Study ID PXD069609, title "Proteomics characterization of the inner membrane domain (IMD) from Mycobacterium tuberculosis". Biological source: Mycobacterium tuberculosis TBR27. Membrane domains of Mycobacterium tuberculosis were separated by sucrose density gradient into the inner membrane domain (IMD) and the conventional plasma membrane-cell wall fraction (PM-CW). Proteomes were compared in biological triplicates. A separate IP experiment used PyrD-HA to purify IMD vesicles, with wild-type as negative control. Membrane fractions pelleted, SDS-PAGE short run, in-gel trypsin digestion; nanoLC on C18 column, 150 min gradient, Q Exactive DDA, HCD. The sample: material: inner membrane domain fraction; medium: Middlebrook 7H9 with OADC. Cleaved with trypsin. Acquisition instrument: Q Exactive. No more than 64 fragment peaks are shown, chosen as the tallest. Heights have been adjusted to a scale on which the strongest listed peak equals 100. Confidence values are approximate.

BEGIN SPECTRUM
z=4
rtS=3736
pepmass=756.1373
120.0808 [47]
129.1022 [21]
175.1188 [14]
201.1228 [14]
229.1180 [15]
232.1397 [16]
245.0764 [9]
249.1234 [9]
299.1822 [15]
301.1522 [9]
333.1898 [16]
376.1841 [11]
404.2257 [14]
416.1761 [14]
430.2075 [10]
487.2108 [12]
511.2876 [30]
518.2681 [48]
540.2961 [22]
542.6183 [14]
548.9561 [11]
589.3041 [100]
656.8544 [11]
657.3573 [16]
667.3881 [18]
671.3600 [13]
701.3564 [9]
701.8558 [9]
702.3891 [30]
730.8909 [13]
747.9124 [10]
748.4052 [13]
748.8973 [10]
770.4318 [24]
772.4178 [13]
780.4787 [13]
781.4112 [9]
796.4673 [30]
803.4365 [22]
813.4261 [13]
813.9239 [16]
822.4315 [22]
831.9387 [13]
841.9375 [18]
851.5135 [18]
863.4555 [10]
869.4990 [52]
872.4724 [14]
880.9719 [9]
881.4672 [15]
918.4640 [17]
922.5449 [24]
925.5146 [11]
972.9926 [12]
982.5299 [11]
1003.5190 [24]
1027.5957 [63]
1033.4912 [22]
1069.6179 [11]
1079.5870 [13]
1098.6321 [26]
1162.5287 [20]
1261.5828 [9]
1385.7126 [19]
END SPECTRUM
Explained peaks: 120.0808 imm F, 175.1188 y1, 201.1228 int(TV), 229.1180 int(VE), 232.1397 y2, 245.0764 int(DE), 249.1234 int(FT), 299.1822 b3, 333.1898 y3, 404.2257 y4, 518.2681 y5, 589.3041 y6, 656.8544 b12²⁺, 657.3573 b12²⁺ M+1, 671.3600 b6, 702.3891 y7, 770.4318 b7, 803.4365 y8, 822.4315 b15-H2O²⁺, 869.4990 b8, 880.9719 b16²⁺, 881.4672 b16²⁺ M+1, 918.4640 y9, 1033.4912 y10, 1162.5287 y11
Candidate: AARPQFVVKDEAFTTVVEDDTLANATGR
Certainty: 99%
Also possible: none found
PTMs: none
Formula: C131H209N37O45
Monoisotopic mass: 3020.5203 Da
Intensity explained: 48%
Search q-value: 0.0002
Protein match: Aminopeptidase N (pepN, A0A045JNU4)
Position in protein: 738-765
Species: Mycobacterium tuberculosis